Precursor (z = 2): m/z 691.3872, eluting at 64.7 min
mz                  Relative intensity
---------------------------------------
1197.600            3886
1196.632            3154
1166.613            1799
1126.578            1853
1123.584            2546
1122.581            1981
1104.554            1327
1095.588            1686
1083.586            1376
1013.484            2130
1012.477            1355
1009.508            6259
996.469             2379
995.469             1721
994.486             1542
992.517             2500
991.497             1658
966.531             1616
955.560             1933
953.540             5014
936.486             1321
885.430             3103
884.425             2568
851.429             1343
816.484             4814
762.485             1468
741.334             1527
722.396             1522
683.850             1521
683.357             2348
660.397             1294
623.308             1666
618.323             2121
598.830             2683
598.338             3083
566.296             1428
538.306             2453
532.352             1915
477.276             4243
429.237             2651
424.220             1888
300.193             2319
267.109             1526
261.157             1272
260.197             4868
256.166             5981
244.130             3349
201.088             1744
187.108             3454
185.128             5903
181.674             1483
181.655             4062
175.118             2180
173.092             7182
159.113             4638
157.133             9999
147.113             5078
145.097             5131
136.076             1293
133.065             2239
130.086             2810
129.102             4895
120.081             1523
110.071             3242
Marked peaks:
| m/z | ion |
|---|---|
| 147.11 | y1 |
| 260.20 | y2 |
| 660.40 | y6 |
| 816.48 | y8 |
| 953.54 | y9 |
| 477.28 | y9++ |
| 598.34 | y11++ |
| 187.11 | b2 |
| 300.19 | b3 |
| 429.24 | b4 |
| 566.30 | b5 |
| 623.31 | b6 |
| 722.40 | b7 |
| 851.43 | b8 |
| 1009.51 | b10 |
| 1122.58 | b11 |
| 129.10 | y1-H2O |
| 130.09 | y1-NH3 |
| 991.50 | b10-H2O |
| 1104.55 | b11-H2O |
| 159.11 | a2 |
| 110.07 | Imm-H |
| 1123.58 | b11 isotope |
Putative IDs:
  SVLEHGVETGIIK [0.99]
Modifications: none | Elemental formula: C61H104N16O20 | Theoretical neutral mass: 1380.7613 Da | Mass error: -1.0 ppm | Cleavages seen: 10 of 12 | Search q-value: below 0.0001 | Order not shown by the fragments: S1-V2, T9-G10

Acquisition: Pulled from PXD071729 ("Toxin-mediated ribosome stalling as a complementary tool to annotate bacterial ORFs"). The sample comes from Mycobacterium tuberculosis H37Rv. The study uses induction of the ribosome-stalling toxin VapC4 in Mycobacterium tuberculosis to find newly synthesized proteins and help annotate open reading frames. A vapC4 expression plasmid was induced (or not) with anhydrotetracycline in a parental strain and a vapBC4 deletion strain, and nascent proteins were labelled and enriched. Enzymatic digestion was performed using trypsin. Measurements were performed with Orbitrap Eclipse as the instrument.